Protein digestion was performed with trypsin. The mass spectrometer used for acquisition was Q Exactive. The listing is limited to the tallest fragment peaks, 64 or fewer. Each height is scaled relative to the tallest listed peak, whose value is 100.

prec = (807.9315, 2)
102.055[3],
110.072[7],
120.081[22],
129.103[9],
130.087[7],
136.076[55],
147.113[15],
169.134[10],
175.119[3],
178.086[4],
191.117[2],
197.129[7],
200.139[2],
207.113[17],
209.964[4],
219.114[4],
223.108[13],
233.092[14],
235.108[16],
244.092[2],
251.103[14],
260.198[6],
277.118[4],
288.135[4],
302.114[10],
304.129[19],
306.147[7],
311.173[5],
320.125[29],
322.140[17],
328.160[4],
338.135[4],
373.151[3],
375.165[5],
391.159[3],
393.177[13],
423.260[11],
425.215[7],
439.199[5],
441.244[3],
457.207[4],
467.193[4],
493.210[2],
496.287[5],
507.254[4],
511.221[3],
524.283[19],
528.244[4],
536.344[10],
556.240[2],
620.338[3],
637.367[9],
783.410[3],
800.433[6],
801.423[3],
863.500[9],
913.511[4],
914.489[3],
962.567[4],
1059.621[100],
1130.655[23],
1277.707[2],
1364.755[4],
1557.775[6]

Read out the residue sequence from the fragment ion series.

Given a precursor m/z of 807.9315 and a charge of 2+, the neutral mass equals 1613.848 Da.

Here is the y series, read from the C-terminus and starting from water plus a proton (19.018):
y1 147.113: +128.095 = K
y2 260.198: +113.085 = L/I
y3 423.260: +163.062 = Y
y4 536.344: +113.084 = L/I
y 863.500: +327.156 = unidentified residues
y 962.567: +99.067 = V
y 1059.621: +97.054 = P
y 1130.655: +71.034 = A
y 1364.755: +234.100 = a gap that may be A + Y, or F + S, or H + P (this step gives no order)
Last y ion to MH+: 250.10 = a gap that may be S + Y (this step gives no order)

b ladder from the N-terminus, baseline proton = 1.007:
b2 251.103: +250.096 = a gap that may be C + F, or S + Y (this step gives no order)
b3 338.135: +87.032 = S
b5 556.240: +218.105 = a gap that may be A + F (this step gives no order)

The complement of y 1130.655 lies 147.07 from b 338.135: F

Putting the steps together: [250.096]SFAPV[327.156]LYLK. This is not a full sequence. Each L may be isoleucine.

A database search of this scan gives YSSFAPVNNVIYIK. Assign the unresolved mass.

YS accounts for the 250.096 gap (calc. 250.095).
NNV accounts for the 327.156 gap (calc. 327.154).
Whole peptide: calculated 1613.845 Da, measured 1613.848.

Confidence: 0.99
Peaks accounted for:
| m/z | ion |
|---|---|
| 147.113 | y1 +K |
| 260.198 | y2 +I |
| 423.260 | y3 +Y |
| 536.344 | y4 +I |
| 863.500 | y7 +NNV |
| 962.567 | y8 +V |
| 1059.621 | y9 +P |
| 1130.655 | y10 +A |
| 1364.755 | y12 +SF |
| 251.103 | b2 +YS |
| 338.135 | b3 +S |
| 556.240 | b5 +FA |
| 129.103 | y1-H2O |
| 130.087 | y1-NH3 |
| 233.092 | b2-H2O |
| 320.125 | b3-H2O |
| 467.193 | b4-H2O |
| 223.108 | a2 |
| 528.244 | a5 |
| 169.134 | internal PV-CO |
| 191.117 | internal FA-CO |
| 197.129 | internal PV |
| 207.113 | internal SF-CO |
| 219.114 | internal FA |
| 235.108 | internal SF |
| 288.135 | internal SFA-H2O |
| 304.129 | internal SSF-H2O |
| 306.147 | internal SFA |
| 311.173 | internal PVN |
| 322.140 | internal SSF |
| 328.160 | internal VNN |
| 393.177 | internal SSFA |
| 425.215 | internal PVNN |
| 441.244 | internal NNVI |
| 524.283 | internal PVNNV |
| 637.367 | internal PVNNVI |
| 120.081 | immonium F |
| 136.076 | immonium Y |